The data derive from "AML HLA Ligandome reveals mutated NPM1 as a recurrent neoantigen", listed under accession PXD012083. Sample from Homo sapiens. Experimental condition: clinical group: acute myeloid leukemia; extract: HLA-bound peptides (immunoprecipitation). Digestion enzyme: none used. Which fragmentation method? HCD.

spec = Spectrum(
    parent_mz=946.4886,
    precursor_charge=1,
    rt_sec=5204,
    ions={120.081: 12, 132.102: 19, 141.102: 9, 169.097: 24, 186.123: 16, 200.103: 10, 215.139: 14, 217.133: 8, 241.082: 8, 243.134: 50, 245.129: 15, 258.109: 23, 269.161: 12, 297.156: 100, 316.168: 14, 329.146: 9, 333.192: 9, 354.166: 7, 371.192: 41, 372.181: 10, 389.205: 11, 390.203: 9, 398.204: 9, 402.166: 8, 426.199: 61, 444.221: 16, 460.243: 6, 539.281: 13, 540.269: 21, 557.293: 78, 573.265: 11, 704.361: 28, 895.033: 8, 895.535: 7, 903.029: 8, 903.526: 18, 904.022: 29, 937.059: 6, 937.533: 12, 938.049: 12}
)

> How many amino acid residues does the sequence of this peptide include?
8 residues in total.

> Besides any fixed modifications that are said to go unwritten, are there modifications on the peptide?
Nope.

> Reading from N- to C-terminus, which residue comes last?
L/I = leucine or isoleucine.

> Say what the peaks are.
120.081 imm. F, 132.102 y1, 215.139 a2, 243.134 b2, 297.156 int PAQ, 316.168 int FPA, 329.146 int AQE, 371.192 y3-18, 389.205 y3, 390.203 b3, 426.199 int PAQE, 460.243 y4, 539.281 y5-18, 540.269 y5-17, 557.293 y5, 704.361 y6

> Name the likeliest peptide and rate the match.
LEFPAQEL
Posterior probability: 99%
Not ruled out: none close

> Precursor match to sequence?
Theoretical m/z 946.4880; mass error +0.6 ppm.

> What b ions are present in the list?
b2 and b3.

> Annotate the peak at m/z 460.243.
m/z 460.243, ion y4, the last 4 residues (AQEL), charge 1+.

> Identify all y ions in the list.
y1, y3, y4, y5 and y6.